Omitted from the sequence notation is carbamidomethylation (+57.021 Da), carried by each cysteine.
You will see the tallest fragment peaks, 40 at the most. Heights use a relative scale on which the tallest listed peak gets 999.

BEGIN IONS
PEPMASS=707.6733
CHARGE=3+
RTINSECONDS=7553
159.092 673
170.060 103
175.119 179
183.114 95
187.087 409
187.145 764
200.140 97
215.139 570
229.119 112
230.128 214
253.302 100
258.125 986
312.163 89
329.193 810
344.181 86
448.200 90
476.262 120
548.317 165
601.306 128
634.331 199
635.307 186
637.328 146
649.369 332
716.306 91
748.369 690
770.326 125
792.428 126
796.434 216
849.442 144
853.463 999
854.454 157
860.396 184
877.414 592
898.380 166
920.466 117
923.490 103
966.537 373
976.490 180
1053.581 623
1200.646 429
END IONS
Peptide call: AWIETWTEQVENGTFPGR
ID confidence: very high
From protein: Cytochrome c oxidase subunit (NEMVEDRAFT_v1g236414, A7RJL7) | Location: 64-81 | Organism: Nematostella vectensis | Measured neutral mass: 2119.998 Da
Assignments: 159.092 = imm. W | 175.119 = y1 | 229.119 = int. VE | 230.128 = a2 | 258.125 = b2 | 312.163 = y3-NH3 | 329.193 = y3 | 344.181 = int. IET | 476.262 = y4 | 601.306 = b5 | 634.331 = y6 | 748.369 = y7 | 860.396 = y8-NH3 | 877.414 = y8 | 976.490 = y9

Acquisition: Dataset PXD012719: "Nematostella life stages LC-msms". The analysed material came from Nematostella vectensis. Peptides were generated by digestion with trypsin. Instrument and fragmentation method: Q Exactive, HCD.